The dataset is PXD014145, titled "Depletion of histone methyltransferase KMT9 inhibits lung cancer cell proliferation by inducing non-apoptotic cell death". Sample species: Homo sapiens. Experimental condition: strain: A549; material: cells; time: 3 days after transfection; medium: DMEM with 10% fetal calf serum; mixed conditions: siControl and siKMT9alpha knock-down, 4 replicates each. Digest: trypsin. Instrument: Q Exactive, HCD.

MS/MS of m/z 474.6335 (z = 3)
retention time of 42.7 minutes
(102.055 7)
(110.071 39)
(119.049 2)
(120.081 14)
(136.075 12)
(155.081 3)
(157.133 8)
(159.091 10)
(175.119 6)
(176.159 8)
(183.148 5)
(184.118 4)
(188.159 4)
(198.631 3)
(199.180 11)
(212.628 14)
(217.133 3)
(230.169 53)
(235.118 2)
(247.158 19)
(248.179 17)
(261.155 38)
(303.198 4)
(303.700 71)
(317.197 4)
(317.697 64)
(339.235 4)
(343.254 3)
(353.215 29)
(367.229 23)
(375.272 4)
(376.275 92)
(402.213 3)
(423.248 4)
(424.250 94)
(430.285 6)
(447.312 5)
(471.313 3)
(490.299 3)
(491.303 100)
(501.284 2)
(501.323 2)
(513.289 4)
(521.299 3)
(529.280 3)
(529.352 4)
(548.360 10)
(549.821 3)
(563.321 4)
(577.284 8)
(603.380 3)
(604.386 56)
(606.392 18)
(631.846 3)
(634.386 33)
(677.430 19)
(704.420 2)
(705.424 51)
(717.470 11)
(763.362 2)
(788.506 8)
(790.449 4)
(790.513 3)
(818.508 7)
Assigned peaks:
- 376.275: y1
- 491.303: y2
- 604.386: y3
- 717.470: y4
- 788.506: y5
- 367.229: b1
- 184.118: b1²⁺
- 424.250: b2
- 212.628: b2²⁺
- 521.299: b3
- 261.155: b3²⁺
- 634.386: b4
- 317.697: b4²⁺
- 705.424: b5
- 353.215: b5²⁺
- 818.508: b6
- 339.235: a1
- 606.392: a4
- 677.430: a5
- 790.513: a6
- 155.081: int GP
- 110.071: imm H
- 230.169: intact tag
Match: [TMT6plex]-HGPLALIDK[TMT6plex], firm
Molecular formula: C60[13C]8H114N14[15N]2O16; Explained intensity: 72%; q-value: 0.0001; Protein: Glutamine--fructose-6-phosphate aminotransferase [isomerizing] 2 (GFPT2, O94808); Location: 578-586; Residues whose order the peaks leave open: none